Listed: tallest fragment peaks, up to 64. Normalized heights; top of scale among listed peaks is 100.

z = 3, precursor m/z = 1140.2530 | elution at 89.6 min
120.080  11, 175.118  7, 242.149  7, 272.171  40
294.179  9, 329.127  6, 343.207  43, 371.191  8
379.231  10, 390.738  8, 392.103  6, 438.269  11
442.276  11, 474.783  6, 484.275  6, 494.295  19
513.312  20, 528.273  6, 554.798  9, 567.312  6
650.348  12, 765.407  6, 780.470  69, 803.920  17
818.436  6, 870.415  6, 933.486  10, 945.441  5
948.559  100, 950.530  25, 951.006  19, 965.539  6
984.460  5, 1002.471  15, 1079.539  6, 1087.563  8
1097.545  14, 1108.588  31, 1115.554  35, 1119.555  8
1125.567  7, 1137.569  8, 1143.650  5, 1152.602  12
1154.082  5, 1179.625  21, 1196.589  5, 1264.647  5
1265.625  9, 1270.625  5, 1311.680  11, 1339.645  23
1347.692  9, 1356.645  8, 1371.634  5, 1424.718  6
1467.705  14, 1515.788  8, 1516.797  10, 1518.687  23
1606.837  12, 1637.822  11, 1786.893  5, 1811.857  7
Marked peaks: 175.118 y1, 242.149 b3, 272.171 y2, 329.127 int AC(cam)P, 343.207 y3, 371.191 b4, 390.738 y8^2+, 392.103 int C(cam)AC(cam), 438.269 int PVLQ, 442.276 y4, 474.783 y10^2+, 484.275 b5, 513.312 y5, 554.798 y11^2+, 567.312 b6-H2O, 780.470 y8, 870.415 b9-H2O, 945.441 b10, 948.559 y10, 984.460 b11-H2O, 1002.471 b11, 1087.563 a12, 1097.545 b12-H2O, 1108.588 y11, 1115.554 b12, 1152.602 y22^2+, 1179.625 y12, 1311.680 b14, 1339.645 y13, 1467.705 y14, 1637.822 y16
Peptide call: AGLELTSSEGGLPVLQTQGLQC(cam)AC(cam)PAPGLAVAPR [99%]
PTMs: carbamidomethylation on C22 and carbamidomethylation on C24; Chemical formula: C146H244N42O48S2; Bond coverage: 19 of 33; Protein: Protein phosphatase Slingshot homolog 2 (SSH2, Q76I76); Residues: 1361-1394; Organism: Homo sapiens

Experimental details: Organism: Homo sapiens. Sample details: extract: whole proteome; method: triplex SILAC (light/medium/heavy), basic reversed-phase fractionation, Q Exactive; silac mix: light lenalidomide 1 uM, medium lenalidomide 10 uM, heavy DMSO; fraction: 18. Enzyme used for proteolysis: trypsin. Fragmentation technique: HCD.